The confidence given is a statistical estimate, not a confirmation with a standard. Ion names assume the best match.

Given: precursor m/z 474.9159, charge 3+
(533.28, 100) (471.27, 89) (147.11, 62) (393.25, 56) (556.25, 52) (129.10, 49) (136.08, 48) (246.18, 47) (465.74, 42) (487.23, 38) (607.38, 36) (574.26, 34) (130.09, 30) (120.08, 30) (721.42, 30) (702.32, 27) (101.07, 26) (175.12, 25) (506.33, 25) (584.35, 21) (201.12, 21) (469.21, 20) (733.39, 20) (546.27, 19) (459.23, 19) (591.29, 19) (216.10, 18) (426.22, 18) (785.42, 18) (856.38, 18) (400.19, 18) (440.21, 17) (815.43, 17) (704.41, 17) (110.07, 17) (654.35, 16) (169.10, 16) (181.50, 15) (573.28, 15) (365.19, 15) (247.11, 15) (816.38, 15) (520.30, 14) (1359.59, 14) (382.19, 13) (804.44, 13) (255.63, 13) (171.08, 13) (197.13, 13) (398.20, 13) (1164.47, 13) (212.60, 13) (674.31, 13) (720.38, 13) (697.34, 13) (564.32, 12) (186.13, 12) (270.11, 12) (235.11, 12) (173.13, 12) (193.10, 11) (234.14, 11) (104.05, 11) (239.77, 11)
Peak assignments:
ion	m/z
imm. Q	101.07
imm. F	120.08
y1-H2O	129.10
y1-NH3	130.09
y1	147.11
y3++	197.13
b4-H2O++	235.11
y2	246.18
b3-H2O	382.19
y3	393.25
b3	400.19
b4-H2O	469.21
b4	487.23
y4	506.33
b5-H2O	556.25
b5	574.26
y5	607.38
b6	702.32
y6	721.42
Likeliest peptide: ERNSSQNTLFVK, probability 99%
Formula: C60H99N19O21 | Error: -0.3 ppm | Share of listed intensity explained: 41% | Bond coverage: 9 of 11 | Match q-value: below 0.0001

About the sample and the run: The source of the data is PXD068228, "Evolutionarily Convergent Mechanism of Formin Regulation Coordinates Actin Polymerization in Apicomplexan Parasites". This one is from Toxoplasma gondii ME49. The sample: strain: ME49; extract: in-gel tryptic digest. Proteolytic enzyme: trypsin. The instrument used was Orbitrap Eclipse.